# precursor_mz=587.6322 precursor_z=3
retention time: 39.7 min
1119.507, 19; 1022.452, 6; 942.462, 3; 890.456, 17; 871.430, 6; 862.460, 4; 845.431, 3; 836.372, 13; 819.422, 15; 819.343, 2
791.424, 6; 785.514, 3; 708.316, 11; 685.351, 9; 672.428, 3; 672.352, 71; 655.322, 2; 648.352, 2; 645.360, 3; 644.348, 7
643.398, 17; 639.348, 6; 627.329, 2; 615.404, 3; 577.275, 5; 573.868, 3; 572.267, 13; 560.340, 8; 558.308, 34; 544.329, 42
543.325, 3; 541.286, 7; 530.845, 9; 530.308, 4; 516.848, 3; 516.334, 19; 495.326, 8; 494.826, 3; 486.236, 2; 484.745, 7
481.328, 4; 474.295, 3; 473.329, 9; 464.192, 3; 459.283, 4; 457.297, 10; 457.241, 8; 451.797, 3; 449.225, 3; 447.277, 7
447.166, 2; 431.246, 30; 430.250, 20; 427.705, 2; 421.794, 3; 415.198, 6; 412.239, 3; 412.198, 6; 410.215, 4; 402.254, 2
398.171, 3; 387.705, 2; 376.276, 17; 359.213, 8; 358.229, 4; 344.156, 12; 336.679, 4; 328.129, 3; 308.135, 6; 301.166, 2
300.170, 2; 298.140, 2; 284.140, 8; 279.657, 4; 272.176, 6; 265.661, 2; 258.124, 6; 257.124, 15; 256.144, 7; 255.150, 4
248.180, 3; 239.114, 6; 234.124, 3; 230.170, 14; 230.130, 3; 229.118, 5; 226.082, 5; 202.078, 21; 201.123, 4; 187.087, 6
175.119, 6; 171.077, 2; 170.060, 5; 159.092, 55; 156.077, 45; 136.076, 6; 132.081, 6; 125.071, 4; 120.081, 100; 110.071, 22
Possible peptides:
* [TMT6plex]-EAQNFAWLDLSTH, probability 99%
Calculated mass: 1759.8732 Da | Precursor mass error: +0.9 ppm | Share of listed intensity explained: 55% | Backbone bonds with an ion: 12 of 12 | Source protein: 3'-phosphate/5'-hydroxy nucleic acid ligase (EU348_13455, A0A411DPA7) | Precursor neutral mass: 1759.875 Da
Assignments:
* 156.08 = y1
* 257.12 = y2
* 344.16 = y3
* 457.24 = y4
* 572.27 = y5
* 685.35 = y6
* 871.43 = y7
* 942.46 = y8
* 359.21 = b1
* 430.25 = b2
* 558.31 = b3
* 672.35 = b4
* 819.42 = b5
* 890.46 = b6
* 239.11 = y2-H2O
* 412.24 = b2-H2O
* 541.29 = b3-NH3
* 655.32 = b4-NH3
* 402.25 = a2
* 530.31 = a3
* 791.42 = a5
* 862.46 = a6
* 201.12 = internal LS
* 229.12 = internal LD
* 230.13 = internal AW-CO
* 258.12 = internal AW
* 272.18 = internal WL-CO
* 300.17 = internal WL
* 415.20 = internal WLD
* 486.24 = internal AWLD
* 110.07 = immonium H
* 120.08 = immonium F
* 159.09 = immonium W
* 230.17 = intact tag

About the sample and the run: The sample derives from Chryseobacterium sp. P567. Experimental condition: strain: WX1; material: cells; time: 24 h; medium: doxycycline degradation medium. Proteins were proteolysed with trypsin. MS2 spectra: HCD, acquired on Orbitrap Exploris 480.